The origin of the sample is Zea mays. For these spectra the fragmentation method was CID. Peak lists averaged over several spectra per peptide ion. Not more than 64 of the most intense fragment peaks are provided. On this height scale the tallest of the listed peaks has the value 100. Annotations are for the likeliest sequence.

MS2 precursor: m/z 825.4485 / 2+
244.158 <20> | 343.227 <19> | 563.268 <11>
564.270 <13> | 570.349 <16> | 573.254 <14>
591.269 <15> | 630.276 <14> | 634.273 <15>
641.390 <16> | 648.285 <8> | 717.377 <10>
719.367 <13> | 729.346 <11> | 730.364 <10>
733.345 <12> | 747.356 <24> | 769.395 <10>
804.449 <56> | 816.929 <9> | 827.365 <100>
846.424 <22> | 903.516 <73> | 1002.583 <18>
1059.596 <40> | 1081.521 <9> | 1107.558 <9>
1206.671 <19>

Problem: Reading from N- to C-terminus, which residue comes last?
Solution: K, lysine.

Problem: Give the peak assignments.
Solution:
| m/z | ion |
|---|---|
| 244.158 | y2 |
| 343.227 | y3 |
| 563.268 | a6 |
| 570.349 | y6 |
| 573.254 | b6-H2O |
| 591.269 | b6 |
| 630.276 | b7-H2O |
| 641.390 | y7 |
| 648.285 | b7 |
| 719.367 | a8 |
| 729.346 | b8-H2O |
| 747.356 | b8 |
| 804.449 | y8 |
| 816.929 | prec-NH3²⁺ |
| 846.424 | b9 |
| 903.516 | y9 |
| 1002.583 | y10 |
| 1059.596 | y11 |
| 1206.671 | y12 |

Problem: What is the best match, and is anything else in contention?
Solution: IGEGSFGVVYAGAVVPK (99%)

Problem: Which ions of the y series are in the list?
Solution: y2, y3, y6, y7, y8, y9, y10, y11 and y12.

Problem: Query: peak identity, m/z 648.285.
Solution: The identity of the m/z 648.285 peak is b7: the first 7 residues (IGEGSFG), charge 1+.

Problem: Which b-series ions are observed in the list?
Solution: b6, b7, b8 and b9.